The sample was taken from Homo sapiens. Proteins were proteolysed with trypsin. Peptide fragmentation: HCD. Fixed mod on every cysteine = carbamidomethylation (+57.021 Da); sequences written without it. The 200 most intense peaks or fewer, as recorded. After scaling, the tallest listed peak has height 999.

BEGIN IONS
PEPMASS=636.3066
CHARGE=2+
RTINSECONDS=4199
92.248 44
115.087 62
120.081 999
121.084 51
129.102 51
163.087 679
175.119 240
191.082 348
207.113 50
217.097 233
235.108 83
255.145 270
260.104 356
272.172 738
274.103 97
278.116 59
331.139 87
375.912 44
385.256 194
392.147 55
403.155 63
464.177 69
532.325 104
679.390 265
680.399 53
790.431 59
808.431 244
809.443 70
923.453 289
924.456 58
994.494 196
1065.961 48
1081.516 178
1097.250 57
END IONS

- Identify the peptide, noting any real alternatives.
  1. (carb)-FSADEFFIPR (firm, 99%)

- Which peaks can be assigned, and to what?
  immonium F 120.081
immonium F M+1 121.084
a1 163.087
y1 175.119
b1 191.082
y2-NH3 255.145
b2-H2O 260.104
y2 272.172
int SAD 274.103
b2 278.116
b3-H2O 331.139
y3 385.256
int DEF 392.147
b4 464.177
y4 532.325
y5 679.390
y5 M+1 680.399
y6-H2O 790.431
y6 808.431
y7 923.453
y7 M+1 924.456
y8 994.494
y9 1081.516

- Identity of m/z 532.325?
  The signal at m/z 532.325 corresponds to y4, namely the last 4 residues (FIPR), charge 1+.

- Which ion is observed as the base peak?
  At m/z 120.081: immonium F, corresponding to the immonium ion of phenylalanine.

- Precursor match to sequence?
  The theoretical m/z is 636.3064, which gives an error of +0.3 ppm.